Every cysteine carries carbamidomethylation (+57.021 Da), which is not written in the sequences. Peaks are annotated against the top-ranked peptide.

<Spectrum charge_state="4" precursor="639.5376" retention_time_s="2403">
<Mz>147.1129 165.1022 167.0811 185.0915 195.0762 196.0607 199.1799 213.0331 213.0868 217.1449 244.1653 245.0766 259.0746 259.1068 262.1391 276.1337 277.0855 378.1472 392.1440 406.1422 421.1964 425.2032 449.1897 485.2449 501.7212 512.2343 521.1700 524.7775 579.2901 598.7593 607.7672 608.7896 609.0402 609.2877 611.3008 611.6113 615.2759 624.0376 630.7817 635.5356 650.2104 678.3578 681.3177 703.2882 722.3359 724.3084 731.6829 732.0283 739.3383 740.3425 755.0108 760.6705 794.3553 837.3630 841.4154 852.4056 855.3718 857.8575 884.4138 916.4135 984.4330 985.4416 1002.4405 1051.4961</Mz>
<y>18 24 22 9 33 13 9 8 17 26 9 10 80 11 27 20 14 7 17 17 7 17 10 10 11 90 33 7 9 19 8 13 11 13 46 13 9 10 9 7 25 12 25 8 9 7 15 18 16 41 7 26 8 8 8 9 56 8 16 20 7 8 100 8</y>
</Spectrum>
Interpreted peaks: 147.1129 is y1 | 579.2901 is y4 | 678.3578 is y5 | 841.4154 is y6 | 485.2449 is y7^2+ | 916.4135 is y15^2+ | 760.6705 is y19^3+ | 276.1337 is b2 | 724.3084 is b6 | 857.8575 is b15^2+ | 884.4138 is y15-64^2+ | 259.1068 is b2-17
Plausible peptides:
1. FQSSHHPSDM[Oxidation]TSLDQYVERM[Oxidation]K	high
Modifications: oxidation on M10 and oxidation on M20
Elemental formula: C107H163N31O38S2
Theoretical neutral mass: 2554.1217 Da
Error: -0.1 ppm
Intensity explained: 14%
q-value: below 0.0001
From protein: Endoplasmin (HSP90B1, Q95M18)
Protein's organism: Bos taurus
Likely co-fragmented peptide: EM[Oxidation]FDEVSYDK [z=2] - 262.1391 is y2 | 277.0855 is b2 | 425.2032 is y3 | 512.2343 is y4 | 611.3008 is y5 | 740.3425 is y6 | 855.3718 is y7 | 1002.4405 is y8

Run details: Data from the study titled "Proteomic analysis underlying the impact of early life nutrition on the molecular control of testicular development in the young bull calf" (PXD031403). Source species: Bos taurus. Sample details: material: testes parenchyma. Protein cleavage by trypsin. These are HCD spectra acquired on Q Exactive.